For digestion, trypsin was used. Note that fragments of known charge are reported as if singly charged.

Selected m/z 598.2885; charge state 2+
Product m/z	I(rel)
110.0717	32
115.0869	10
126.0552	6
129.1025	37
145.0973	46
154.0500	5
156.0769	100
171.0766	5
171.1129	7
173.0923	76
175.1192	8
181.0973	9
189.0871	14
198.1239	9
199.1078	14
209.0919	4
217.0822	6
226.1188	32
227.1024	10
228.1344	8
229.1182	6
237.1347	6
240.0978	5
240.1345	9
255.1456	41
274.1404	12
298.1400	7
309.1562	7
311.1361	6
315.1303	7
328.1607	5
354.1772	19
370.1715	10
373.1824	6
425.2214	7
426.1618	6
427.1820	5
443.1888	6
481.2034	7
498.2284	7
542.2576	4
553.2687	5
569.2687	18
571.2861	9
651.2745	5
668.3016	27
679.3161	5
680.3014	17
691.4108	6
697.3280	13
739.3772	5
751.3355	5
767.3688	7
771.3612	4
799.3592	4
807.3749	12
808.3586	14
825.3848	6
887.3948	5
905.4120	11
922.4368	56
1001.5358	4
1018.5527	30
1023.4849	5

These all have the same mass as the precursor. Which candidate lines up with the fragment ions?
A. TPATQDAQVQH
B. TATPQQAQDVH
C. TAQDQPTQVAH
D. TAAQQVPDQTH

TATPQQAQDVH (B). Totals of matched b and y ions: 4 for A, 11 for B, 3 for C and 3 for D.

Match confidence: very strong
Ions assigned: 156.0769 y1, 255.1456 y2, 370.1715 y3, 498.2284 y4, 569.2687 y5, 697.3280 y6, 825.3848 y7, 922.4368 y8, 1023.4849 y9, 173.0923 b2, 274.1404 b3, 237.1347 y2-H2O, 481.2034 y4-NH3, 679.3161 y6-H2O, 680.3014 y6-NH3, 807.3749 y7-H2O, 808.3586 y7-NH3, 905.4120 y8-NH3, 145.0973 a2, 171.1129 int(TP-CO), 181.0973 int(TP-H2O), 198.1239 int(PQ-CO), 199.1078 int(TP), 226.1188 int(PQ), 315.1303 int(AQD), 328.1607 int(QQA), 354.1772 int(PQQ), 443.1888 int(QAQD), 668.3016 int(PQQAQD), 110.0717 H immonium